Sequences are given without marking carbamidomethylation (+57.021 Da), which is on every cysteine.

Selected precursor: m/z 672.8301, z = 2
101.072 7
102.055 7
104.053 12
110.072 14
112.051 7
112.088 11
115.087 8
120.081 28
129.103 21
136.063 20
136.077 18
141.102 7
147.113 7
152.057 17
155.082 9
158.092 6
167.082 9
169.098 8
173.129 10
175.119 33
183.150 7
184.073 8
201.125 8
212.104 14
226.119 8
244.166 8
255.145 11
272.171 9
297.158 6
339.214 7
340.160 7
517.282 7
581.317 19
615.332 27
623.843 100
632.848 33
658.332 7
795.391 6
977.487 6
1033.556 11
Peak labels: immonium Q = 101.072; immonium H = 110.072; immonium R-17 = 112.088; y1-17 = 158.092; y1 = 175.119; y2-17 = 255.145; y2 = 272.171; b3-98 = 339.214; internal QNP = 340.160; precursor-98^2+ = 623.843; y6 = 658.332; y7 = 795.391; y9-98 = 977.487
Best candidate: RIS[+79.9663]IHGSQNPR, 98%
Modifications: phosphorylation on S3
Error: -0.2 ppm
Bonds covered: 4 of 10
Protein: DUF8035 domain-containing protein (NCU00627, Q7SI25)
Species: Neurospora crassa

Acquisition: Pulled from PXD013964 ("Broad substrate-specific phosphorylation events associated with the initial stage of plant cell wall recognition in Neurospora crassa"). Source organism: Neurospora crassa. Sample conditions: strain: FGSC 2489; genotype: wild type; medium: Vogel's salts, pre-grown on 2% sucrose; treatment: D-galacturonic acid + L-rhamnose; dose: 1 mM each; time: 2 minute; extract: IMAC phosphopeptide enrichment. Digestion: trypsin. Run on Q Exactive.